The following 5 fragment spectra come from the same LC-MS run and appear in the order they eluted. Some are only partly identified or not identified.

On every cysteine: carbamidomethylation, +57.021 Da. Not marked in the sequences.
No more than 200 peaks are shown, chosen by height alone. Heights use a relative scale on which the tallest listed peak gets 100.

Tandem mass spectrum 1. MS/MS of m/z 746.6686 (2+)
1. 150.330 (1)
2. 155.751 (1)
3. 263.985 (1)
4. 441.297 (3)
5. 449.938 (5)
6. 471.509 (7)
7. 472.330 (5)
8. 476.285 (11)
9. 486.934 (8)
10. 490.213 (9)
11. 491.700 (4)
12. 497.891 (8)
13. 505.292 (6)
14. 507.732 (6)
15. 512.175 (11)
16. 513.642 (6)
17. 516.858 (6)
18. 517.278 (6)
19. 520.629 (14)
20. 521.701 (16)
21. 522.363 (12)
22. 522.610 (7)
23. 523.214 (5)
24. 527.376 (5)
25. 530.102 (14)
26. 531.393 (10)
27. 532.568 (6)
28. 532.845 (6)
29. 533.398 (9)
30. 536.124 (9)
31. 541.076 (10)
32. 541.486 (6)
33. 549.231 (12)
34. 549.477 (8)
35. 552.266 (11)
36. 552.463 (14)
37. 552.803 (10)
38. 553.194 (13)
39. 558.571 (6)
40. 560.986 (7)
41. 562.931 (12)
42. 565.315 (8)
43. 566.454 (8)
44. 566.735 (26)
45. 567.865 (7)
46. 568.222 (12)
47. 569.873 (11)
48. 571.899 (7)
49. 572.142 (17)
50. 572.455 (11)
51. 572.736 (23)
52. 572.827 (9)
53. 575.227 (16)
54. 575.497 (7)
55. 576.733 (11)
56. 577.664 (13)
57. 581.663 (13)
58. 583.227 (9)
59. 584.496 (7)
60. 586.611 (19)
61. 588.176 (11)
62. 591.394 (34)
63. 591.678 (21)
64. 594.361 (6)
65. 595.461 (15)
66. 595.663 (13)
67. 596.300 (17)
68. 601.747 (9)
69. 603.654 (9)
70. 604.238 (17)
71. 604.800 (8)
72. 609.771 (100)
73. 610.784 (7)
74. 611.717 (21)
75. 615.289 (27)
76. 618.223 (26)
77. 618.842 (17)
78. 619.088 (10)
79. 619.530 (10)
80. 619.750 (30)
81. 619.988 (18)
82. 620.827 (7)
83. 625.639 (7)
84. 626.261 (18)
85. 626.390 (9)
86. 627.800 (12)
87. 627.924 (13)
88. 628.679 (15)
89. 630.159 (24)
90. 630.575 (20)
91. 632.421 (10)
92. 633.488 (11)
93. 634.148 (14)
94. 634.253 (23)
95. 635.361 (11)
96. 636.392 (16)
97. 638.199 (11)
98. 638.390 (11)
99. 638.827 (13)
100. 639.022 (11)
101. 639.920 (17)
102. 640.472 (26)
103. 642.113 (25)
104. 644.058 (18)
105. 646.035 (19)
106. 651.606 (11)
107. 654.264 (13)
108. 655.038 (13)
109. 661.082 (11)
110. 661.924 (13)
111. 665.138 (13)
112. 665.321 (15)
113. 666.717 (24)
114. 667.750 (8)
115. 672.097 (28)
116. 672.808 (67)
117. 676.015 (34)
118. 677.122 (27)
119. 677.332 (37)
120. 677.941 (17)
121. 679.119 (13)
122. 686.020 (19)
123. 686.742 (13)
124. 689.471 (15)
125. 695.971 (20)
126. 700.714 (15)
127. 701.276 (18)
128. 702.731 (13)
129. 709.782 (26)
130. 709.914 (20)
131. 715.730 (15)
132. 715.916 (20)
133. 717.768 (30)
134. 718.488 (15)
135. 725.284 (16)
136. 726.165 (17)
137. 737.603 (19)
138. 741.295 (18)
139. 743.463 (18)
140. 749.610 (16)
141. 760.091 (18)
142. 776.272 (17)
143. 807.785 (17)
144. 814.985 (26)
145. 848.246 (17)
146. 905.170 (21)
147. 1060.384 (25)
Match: no peptide assigned

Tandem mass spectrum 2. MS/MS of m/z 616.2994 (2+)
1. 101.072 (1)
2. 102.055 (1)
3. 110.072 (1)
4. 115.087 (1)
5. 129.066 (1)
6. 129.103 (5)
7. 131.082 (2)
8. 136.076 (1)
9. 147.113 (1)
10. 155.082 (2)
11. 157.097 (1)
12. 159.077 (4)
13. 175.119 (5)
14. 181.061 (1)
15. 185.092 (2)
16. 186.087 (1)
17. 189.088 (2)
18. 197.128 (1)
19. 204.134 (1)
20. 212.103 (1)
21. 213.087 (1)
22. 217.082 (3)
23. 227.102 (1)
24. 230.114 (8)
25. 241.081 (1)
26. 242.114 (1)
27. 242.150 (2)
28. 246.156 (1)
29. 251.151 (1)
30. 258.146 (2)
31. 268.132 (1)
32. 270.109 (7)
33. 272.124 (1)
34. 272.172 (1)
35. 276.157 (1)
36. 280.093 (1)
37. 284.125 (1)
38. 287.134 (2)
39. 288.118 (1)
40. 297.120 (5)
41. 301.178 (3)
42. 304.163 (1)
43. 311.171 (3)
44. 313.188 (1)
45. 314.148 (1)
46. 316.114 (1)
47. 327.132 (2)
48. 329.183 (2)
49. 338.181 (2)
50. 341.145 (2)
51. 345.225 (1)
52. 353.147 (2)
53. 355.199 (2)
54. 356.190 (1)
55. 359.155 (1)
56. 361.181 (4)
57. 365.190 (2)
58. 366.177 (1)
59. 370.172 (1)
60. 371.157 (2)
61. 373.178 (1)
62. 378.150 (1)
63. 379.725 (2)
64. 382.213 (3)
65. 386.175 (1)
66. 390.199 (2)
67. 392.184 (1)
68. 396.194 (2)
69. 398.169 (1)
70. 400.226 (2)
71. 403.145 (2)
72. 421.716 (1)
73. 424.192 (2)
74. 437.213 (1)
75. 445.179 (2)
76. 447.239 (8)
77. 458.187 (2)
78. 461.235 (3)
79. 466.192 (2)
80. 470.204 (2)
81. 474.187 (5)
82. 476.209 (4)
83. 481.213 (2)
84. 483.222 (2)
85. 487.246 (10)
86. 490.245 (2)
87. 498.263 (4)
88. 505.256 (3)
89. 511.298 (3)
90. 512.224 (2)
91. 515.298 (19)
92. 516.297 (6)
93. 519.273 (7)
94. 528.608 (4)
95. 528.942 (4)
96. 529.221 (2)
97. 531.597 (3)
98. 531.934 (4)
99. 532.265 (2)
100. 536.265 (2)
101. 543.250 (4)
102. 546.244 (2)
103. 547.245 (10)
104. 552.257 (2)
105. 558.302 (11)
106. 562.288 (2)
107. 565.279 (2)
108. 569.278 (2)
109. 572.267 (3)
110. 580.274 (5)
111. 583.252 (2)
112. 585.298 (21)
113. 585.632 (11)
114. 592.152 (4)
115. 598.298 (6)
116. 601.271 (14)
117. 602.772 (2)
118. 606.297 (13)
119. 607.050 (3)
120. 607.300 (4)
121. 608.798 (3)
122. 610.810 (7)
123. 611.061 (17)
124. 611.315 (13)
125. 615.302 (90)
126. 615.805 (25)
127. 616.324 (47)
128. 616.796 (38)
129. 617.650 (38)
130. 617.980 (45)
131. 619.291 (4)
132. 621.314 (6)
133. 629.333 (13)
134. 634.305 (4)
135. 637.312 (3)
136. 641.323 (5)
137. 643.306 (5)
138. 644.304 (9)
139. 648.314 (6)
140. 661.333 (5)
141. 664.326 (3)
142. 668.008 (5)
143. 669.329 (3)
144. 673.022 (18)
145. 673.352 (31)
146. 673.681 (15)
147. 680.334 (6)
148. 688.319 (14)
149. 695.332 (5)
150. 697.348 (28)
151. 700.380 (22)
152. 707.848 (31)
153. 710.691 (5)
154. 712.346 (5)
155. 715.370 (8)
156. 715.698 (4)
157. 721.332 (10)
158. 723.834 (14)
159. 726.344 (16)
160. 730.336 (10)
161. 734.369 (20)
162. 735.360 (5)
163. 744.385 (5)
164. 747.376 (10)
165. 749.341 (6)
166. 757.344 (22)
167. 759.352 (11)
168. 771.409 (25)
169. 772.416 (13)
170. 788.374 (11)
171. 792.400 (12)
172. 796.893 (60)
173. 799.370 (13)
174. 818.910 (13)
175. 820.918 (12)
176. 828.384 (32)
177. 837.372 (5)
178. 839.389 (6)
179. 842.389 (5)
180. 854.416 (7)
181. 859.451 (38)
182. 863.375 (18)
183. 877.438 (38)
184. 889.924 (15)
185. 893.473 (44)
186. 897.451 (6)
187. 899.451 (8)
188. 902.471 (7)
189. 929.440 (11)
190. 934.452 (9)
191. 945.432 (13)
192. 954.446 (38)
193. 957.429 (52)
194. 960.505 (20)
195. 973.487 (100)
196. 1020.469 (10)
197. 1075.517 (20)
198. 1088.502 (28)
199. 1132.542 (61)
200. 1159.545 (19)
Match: no confident match

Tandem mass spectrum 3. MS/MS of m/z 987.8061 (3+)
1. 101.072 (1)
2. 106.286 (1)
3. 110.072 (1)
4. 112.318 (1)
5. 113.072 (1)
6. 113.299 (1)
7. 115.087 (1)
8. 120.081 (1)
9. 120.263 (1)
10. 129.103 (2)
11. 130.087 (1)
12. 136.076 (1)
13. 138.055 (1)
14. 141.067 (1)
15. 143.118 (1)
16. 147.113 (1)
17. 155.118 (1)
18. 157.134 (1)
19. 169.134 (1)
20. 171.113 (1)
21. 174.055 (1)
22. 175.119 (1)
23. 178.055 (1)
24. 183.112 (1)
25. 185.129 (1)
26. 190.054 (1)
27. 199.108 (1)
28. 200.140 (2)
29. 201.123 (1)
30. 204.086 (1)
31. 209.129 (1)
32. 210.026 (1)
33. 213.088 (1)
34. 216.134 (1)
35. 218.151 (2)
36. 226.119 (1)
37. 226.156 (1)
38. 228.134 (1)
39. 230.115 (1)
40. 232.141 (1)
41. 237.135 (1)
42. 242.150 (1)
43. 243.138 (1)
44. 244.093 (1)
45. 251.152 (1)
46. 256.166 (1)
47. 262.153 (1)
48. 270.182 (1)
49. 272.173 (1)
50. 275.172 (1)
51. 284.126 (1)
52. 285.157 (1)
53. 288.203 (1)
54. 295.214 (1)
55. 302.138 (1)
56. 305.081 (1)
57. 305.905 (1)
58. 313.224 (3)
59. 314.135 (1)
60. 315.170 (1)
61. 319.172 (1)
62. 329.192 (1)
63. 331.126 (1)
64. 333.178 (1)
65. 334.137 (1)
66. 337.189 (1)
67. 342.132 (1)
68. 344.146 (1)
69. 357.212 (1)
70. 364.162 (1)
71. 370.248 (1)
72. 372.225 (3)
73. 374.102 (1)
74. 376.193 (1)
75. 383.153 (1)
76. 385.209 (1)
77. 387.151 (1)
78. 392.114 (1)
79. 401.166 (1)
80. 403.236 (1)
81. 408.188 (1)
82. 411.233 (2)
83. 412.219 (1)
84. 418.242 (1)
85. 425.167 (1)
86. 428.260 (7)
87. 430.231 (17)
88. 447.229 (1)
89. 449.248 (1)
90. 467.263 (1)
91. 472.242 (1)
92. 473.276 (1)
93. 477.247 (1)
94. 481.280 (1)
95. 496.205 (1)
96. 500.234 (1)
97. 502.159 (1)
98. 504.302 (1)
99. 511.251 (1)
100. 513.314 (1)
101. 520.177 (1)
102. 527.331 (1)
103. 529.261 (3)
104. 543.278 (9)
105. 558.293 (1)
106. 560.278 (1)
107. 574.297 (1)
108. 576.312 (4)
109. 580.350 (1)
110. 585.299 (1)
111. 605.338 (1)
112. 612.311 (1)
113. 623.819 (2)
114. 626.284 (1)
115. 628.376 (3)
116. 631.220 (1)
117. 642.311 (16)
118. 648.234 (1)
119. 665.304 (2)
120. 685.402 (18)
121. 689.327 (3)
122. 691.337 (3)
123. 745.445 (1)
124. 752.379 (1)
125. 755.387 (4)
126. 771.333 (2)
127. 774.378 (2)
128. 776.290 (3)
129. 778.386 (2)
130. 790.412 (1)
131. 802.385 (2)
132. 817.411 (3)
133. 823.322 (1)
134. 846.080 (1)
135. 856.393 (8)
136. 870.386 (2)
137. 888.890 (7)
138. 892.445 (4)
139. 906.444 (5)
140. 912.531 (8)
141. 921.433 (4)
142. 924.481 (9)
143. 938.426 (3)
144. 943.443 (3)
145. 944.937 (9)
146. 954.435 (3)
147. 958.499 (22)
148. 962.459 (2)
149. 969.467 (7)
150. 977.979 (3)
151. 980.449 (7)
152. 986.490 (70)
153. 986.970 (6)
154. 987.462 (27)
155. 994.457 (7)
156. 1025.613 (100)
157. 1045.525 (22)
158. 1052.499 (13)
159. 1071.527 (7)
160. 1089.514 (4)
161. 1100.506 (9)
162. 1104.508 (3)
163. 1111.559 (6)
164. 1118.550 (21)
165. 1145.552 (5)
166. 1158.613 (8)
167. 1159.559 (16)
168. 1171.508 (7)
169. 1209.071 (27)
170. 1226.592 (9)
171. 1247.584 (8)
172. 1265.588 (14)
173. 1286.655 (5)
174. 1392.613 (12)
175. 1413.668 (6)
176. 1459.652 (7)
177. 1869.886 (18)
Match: no peptide assigned

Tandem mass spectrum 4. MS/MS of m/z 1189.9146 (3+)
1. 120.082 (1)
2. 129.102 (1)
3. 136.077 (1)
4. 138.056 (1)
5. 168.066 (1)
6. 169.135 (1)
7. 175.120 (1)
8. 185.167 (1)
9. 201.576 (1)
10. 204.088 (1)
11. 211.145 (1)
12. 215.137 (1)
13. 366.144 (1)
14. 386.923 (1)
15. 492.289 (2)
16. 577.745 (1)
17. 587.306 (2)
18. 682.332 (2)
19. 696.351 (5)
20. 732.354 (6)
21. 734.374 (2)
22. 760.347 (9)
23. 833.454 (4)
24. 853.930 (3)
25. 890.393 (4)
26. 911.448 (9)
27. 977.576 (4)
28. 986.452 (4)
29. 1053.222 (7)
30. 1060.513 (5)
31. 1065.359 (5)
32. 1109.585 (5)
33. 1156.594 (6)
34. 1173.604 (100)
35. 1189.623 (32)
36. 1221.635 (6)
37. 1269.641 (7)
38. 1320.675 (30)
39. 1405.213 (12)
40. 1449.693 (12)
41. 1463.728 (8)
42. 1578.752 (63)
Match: FSQM(+15.99)LHPIFEEASDVIKEEFPNENQVVFAR via the M+1 peak (good)
Fragment annotation:
* 120.08 = imm. F
* 175.12 = y1
* 211.15 = internal PI
* 492.29 = y4
* 587.31 = y10++
* 696.35 = b6-CH4SO
* 732.35 = a6
* 760.35 = b6
* 833.45 = y7
* 853.93 = y14++
* 1156.59 = y10-NH3
* 1173.60 = y10
* 1320.68 = y11
* 1449.69 = y12
* 1463.73 = y25-H2O++
* 1578.75 = y13

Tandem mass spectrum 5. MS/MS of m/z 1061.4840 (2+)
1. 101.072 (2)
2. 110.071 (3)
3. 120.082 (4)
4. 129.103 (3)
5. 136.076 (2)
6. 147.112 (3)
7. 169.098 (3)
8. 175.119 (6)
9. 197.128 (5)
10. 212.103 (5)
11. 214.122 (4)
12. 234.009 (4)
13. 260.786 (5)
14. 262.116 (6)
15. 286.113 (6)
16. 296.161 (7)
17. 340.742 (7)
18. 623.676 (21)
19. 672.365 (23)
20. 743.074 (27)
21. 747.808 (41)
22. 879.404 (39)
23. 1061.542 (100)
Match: not identified

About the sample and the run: The study covers Homo sapiens and Toxoplasma gondii RH. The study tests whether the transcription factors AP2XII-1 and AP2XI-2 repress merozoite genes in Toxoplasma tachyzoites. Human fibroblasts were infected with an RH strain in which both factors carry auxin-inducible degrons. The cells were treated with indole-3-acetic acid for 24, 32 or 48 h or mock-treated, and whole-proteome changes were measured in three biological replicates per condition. Digestion: trypsin. Instrument | Q Exactive HF.